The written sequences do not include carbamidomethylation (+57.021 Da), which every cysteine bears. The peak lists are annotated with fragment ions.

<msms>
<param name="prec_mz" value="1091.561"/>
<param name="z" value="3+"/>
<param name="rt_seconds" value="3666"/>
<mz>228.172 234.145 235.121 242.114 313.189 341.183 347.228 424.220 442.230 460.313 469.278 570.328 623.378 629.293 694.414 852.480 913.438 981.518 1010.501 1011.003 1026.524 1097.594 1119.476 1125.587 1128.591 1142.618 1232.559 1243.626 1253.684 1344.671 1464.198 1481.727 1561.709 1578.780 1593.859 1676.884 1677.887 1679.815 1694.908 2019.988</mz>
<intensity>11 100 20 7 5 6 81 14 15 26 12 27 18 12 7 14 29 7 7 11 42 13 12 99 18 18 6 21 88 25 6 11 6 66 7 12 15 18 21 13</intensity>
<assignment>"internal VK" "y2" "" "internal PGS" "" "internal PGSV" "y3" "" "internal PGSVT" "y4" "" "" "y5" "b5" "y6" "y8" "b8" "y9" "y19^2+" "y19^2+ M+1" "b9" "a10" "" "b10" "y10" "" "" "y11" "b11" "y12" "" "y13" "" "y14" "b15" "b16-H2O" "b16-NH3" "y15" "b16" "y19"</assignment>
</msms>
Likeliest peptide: EDVERGQVIVKPGSVTPHTDFEGTAYILSK, firm
PTMs: none
Molecular formula: C145H230N38O48
Explained intensity: 87%
Bond coverage: 18 of 29
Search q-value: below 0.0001
Neutral mass: 3271.661 Da

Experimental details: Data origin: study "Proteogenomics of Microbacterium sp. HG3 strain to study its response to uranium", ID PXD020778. Sample origin: Microbacterium sp. Sample conditions: strain: HG3. The proteins had been digested by trypsin. The instrument used was Q Exactive HF.